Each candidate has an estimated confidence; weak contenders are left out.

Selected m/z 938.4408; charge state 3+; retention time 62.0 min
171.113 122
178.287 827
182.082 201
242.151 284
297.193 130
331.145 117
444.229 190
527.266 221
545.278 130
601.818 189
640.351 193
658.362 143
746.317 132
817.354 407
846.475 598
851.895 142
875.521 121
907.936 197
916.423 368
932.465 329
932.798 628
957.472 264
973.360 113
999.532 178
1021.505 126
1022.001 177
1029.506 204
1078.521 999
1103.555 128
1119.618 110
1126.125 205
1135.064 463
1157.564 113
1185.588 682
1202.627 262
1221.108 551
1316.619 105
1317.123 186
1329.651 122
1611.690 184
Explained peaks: 182.082 [y1 +Y], 973.360 [y9], 1611.690 [y15], 846.475 [b8], 1103.555 [b10 +PC(cam)], 1202.627 [b11 +V], 601.818 [b11++], 1316.619 [b25++], 1317.123 [b25++ isotope]
Peptide call: KLAEVTGFPC(cam)VPAEDLIEATSDC(cam)GAY
How sure: weak
Also possible: none
Observed mass: 2812.301 Da

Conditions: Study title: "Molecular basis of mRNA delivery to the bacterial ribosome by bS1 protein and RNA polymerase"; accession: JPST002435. organism=Escherichia coli. Recorded for this sample: fraction: peptide SEC fraction 6. The proteins underwent trypsin digestion. Mass spectrometer Orbitrap Fusion Lumos, fragmentation HCD.